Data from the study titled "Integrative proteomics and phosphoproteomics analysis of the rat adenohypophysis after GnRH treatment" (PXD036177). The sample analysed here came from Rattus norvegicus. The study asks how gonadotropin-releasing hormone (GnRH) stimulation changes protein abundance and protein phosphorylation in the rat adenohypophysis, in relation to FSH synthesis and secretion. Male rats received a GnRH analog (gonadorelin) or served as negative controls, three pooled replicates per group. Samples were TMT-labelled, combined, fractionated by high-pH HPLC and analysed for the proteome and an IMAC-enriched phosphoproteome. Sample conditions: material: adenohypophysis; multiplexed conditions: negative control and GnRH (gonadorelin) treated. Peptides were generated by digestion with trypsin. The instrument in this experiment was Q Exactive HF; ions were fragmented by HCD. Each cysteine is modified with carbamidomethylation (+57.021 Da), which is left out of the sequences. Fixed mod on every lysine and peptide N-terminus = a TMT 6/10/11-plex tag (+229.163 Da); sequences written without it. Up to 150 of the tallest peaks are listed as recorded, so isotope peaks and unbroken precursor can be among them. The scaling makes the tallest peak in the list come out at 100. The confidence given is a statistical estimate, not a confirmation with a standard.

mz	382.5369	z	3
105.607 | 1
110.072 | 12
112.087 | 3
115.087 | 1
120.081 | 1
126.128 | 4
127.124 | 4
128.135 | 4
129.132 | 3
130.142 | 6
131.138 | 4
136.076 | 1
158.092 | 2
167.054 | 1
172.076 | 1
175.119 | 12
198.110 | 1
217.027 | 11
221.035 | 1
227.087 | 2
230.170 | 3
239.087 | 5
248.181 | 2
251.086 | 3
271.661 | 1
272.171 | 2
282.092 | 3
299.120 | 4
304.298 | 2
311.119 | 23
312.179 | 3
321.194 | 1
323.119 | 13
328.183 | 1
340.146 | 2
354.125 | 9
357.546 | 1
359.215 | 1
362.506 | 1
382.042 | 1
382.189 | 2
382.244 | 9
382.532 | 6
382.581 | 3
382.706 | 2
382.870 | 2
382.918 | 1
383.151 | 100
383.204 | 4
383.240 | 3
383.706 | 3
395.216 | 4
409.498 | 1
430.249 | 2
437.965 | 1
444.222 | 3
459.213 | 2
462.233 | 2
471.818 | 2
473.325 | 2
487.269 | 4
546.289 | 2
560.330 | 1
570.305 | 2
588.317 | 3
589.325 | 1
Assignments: 175.12: y1 +R; 312.18: y2 +H; 459.21: y3 +M(ox); 359.22: b1 +E; 430.25: b2 +A; 487.27: b3 +G; 588.32: b4 +T; 158.09: y1-17; 395.22: y3-64; 570.31: b4-18; 110.07: imm. H; 112.09: imm. R-17; 230.17: whole tag; 126.13: tag reporter; 127.12: tag reporter; 128.14: tag reporter; 129.13: tag reporter; 130.14: tag reporter; 131.14: tag reporter; 589.33: b4 M+1
Proposed sequence: EAGTVM(ox)HR (near certain)
Modifications: oxidation on M6 | Monoisotopic mass: 1144.5862 Da | Precursor error: +2.3 ppm | Intensity explained: 25% | Backbone bonds with an ion: 7 of 7 | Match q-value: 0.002 | Protein: BBSome complex member BBS1 (Bbs1, A6HZ05) | Protein positions: 444-451 | Organism: Rattus norvegicus | Precursor neutral mass: 1144.589 Da | Order not fixed by the main ion series: none